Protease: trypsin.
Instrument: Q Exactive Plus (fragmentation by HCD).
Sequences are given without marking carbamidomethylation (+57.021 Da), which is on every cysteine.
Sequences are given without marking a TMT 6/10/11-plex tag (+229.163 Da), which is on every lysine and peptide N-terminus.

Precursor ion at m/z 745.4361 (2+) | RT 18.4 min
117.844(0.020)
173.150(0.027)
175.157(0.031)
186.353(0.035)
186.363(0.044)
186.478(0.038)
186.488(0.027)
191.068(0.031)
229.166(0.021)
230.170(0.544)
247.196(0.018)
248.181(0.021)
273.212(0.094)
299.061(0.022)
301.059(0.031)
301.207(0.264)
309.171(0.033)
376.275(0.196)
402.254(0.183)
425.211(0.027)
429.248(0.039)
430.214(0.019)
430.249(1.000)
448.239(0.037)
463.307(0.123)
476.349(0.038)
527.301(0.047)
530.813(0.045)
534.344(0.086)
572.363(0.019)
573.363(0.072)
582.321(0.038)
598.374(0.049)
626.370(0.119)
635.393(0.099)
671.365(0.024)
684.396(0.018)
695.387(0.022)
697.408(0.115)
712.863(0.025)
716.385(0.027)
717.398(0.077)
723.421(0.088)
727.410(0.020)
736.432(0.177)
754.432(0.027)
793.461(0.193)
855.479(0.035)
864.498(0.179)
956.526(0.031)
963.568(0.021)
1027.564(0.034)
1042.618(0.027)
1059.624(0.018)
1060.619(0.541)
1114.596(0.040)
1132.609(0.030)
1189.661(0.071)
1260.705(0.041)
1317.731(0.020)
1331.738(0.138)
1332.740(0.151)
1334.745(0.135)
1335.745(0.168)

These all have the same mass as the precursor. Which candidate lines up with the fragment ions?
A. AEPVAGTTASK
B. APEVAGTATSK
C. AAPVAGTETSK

Answer: A
The number of matched b and y ions is 21 for A, 16 for B and 6 for C.

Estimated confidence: 0.99
Ion assignments: 376.275 = y1, 463.307 = y2, 534.344 = y3, 635.393 = y4, 736.432 = y5, 793.461 = y6, 864.498 = y7, 963.568 = y8, 1060.619 = y9, 530.813 = y9²⁺, 1189.661 = y10, 301.207 = b1, 430.249 = b2, 527.301 = b3, 626.370 = b4, 697.408 = b5, 754.432 = b6, 855.479 = b7, 956.526 = b8, 1027.564 = b9, 1114.596 = b10, 1042.618 = y9-H2O, 273.212 = a1, 402.254 = a2, 598.374 = a4, 230.170 = cleaved tag